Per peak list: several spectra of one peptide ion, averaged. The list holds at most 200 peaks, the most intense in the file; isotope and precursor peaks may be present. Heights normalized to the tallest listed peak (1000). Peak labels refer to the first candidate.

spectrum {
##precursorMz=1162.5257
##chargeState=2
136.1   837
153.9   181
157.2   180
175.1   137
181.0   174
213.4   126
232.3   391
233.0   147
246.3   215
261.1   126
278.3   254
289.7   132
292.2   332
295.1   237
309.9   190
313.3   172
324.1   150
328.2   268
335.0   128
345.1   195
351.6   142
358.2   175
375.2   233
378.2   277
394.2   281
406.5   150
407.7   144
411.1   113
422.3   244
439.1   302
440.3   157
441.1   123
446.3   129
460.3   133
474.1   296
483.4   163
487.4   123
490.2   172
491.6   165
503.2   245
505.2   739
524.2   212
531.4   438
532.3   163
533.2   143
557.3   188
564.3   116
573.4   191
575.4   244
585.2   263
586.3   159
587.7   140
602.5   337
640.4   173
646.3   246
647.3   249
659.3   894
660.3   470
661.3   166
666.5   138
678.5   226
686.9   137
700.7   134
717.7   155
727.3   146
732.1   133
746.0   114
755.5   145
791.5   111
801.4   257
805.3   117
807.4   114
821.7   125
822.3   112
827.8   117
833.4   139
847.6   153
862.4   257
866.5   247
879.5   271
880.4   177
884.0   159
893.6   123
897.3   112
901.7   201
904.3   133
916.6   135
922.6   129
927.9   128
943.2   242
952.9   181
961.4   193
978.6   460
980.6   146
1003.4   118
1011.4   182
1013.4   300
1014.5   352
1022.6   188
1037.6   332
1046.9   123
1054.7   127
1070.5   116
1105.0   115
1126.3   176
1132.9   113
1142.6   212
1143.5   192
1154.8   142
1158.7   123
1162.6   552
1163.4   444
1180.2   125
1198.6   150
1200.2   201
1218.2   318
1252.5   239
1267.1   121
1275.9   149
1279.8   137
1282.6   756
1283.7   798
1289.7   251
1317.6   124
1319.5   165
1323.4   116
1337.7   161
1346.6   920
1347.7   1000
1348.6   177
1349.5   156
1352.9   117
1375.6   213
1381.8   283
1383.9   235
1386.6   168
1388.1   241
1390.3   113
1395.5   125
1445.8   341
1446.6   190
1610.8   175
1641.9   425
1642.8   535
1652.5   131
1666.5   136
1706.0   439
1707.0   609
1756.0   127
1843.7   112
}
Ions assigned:
- y1, 175.1
- y2, 232.3
- y4, 531.4
- y5, 646.3
- y7, 866.5
- y8, 1013.4
- y9, 1142.6
- y10, 1289.7
- y11, 1346.6
- y12, 1445.8
- y14, 1706.0
- b3, 278.3
- b5, 505.2
- b8, 879.5
- b9, 978.6
- y1-H2O, 157.2
- b5-H2O, 487.4
- b6-NH3, 602.5
- b8-NH3, 862.4
- b9-NH3, 961.4
- a4, 378.2
- imm(Y), 136.1
- y4 isotope, 532.3
- b8 isotope, 880.4
- y9 isotope, 1143.5
Matches:
- GGYQVNPYVGFEM[Oxidation]GYDWLGR: secure
Chemical formula: C107H146N26O31S | Theoretical neutral mass: 2323.0368 Da | Matched intensity: 24% | Protein: Outer membrane protein A (ompA, P0A910) | Residues: 62-81 | Residues the ladder does not order: G1-Y3, Q4-V5, P7-Y8, G14-Y15, W17-L18

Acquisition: The sample material stems from Escherichia coli. Which fragmentation method? HCD. Expect fragment mass errors of up to 0.5 m/z.